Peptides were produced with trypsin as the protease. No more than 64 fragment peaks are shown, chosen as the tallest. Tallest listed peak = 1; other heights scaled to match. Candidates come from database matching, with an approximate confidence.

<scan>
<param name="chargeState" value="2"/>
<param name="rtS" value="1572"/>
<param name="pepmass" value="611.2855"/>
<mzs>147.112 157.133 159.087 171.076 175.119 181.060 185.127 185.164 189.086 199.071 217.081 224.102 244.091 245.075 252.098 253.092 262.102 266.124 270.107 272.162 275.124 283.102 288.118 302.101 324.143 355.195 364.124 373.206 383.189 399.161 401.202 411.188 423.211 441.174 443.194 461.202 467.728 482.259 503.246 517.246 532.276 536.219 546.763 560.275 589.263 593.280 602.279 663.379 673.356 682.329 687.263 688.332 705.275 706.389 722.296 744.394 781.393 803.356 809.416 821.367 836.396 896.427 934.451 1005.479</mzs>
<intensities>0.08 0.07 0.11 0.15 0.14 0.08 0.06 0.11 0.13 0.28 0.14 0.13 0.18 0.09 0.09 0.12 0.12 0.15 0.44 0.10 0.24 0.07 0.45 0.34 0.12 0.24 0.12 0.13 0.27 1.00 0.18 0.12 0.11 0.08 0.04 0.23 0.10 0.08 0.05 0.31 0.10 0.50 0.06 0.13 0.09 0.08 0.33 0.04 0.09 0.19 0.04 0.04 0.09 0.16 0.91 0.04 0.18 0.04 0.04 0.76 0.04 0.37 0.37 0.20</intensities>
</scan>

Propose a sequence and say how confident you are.
1) ESALVWHHQD 99%

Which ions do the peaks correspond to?
399.161,y3
722.296,y5
821.367,y6
536.219,y4
288.118,b3
270.107,b3-18
934.451,y7
602.279,parent-18^2
199.071,b2-18
383.189,b4-18
275.124,int(HH)
461.202,int(WHH)
1005.479,y8
401.202,b4
244.091,y2-18
266.124,int(HQ)
217.081,b2
373.206,a4
189.086,a2
411.188,y6^2
324.143,int(WH)
262.102,y2
423.211,int(VWH)
272.162,int(SAL)
467.728,y7^2
705.275,y5-17
245.075,y2-17
589.263,int(WHHQ)
482.259,b5-18
157.133,int(AL-28)
185.127,int(AL)
546.763,y9^2
503.246,y8^2
803.356,y6-18

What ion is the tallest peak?
m/z 399.161 corresponds to y3, i.e. the last 3 residues (HQD), charge 1+.

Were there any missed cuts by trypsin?
Count: 0.

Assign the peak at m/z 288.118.
Ion b3 is the peak at m/z 288.118: the first 3 residues (ESA), charge 1+.

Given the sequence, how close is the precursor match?
The calculated m/z is 611.2860, so the error is -0.8 ppm.